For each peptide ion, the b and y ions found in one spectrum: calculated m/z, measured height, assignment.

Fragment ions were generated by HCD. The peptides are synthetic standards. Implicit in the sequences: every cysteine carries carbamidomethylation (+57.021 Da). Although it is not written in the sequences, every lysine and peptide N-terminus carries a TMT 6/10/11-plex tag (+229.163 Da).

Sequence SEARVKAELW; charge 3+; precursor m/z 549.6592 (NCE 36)
205.0972 37.67 "y1"
317.2022 14.49 "b1"
318.1812 18.84 "y2"
337.1952 15.94 "b4++"
446.2448 69.58 "b2"
517.2819 13.05 "b3"
601.3664 100.00 "y8++"
665.3982 34.79 "b8++"
665.8876 24.63 "y9++"
721.9402 13.05 "b9++"
875.5188 8.70 "y5"
974.5872 11.60 "y6"

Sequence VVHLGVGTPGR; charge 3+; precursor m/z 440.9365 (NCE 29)
175.1190 4.00 "y1"
283.1866 85.99 "b3++"
293.6690 1.00 "y6++"
329.1932 13.00 "y3"
329.2386 9.00 "b1"
339.7286 14.00 "b4++"
368.2394 52.98 "b5++"
378.7218 2.00 "y8++"
417.7736 8.00 "b6++"
428.3070 66.99 "b2"
430.2408 7.00 "y4"
446.2843 6.00 "b7++"
447.2512 1.00 "y9++"
487.2623 56.98 "y5"
496.8082 2.00 "b8++"
565.3660 75.98 "b3"
586.3307 23.00 "y6"
643.3522 100.00 "y7"
678.4500 2.00 "b4"
735.4715 3.00 "b5"
756.4363 21.00 "y8"

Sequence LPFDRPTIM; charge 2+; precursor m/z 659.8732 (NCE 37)
263.1424 1.00 "y2"
343.2543 100.00 "b1"
429.7554 3.00 "b5++"
461.2428 2.00 "y4"
528.8056 2.00 "b7++"
587.3754 3.00 "b3"
617.3439 7.00 "y5"
702.4024 7.00 "b4"
879.4393 1.00 "y7"
955.5563 1.00 "b6"
976.4921 27.00 "y8"

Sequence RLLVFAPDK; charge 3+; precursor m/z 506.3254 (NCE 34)
193.6393 4.00 "b1++"
250.1813 3.00 "b2++"
294.6814 100.00 "y3++"
306.7234 9.00 "b3++"
330.1999 11.00 "y4++"
356.2576 18.01 "b4++"
376.2757 37.01 "y1"
386.2713 2.00 "b1"
429.7918 62.99 "b5++"
465.3103 89.01 "b6++"
491.3027 26.00 "y2"
513.8367 4.00 "b7++"
571.3502 17.00 "b8++"
588.3555 73.00 "y3"
612.4395 3.00 "b3"
659.3926 11.00 "y4"
711.5079 6.00 "b4"
806.4610 4.00 "y5"
858.5763 7.00 "b5"
929.6134 10.00 "b6"

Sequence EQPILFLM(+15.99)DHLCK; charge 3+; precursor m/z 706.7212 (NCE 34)
359.2128 17.00 "b1"
376.2757 27.00 "y1"
393.7283 46.00 "y4++"
451.2418 15.00 "y5++"
487.2714 39.99 "b2"
524.7595 11.00 "y6++"
536.3064 100.00 "y2"
581.3015 10.00 "y7++"
584.3242 3.00 "b3"
649.3904 70.02 "y3"
654.8358 8.00 "y8++"
697.4082 45.00 "b4"
735.3867 17.00 "b10++"
786.4493 30.00 "y4"
791.9286 3.00 "b11++"
810.4922 60.01 "b5"
816.4462 9.00 "y11++"
871.9440 3.00 "b12++"
901.4763 21.00 "y5"
957.5607 41.99 "b6"
1048.5117 5.00 "y6"
1070.6448 20.00 "b7"
1161.5958 3.00 "y7"
1217.6802 6.00 "b8"
1332.7070 9.00 "b9"

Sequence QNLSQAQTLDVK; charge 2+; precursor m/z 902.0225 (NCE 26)
376.2757 50.00 "y1"
475.3441 100.00 "y2"
585.3558 25.00 "b3"
1328.7008 75.00 "b10"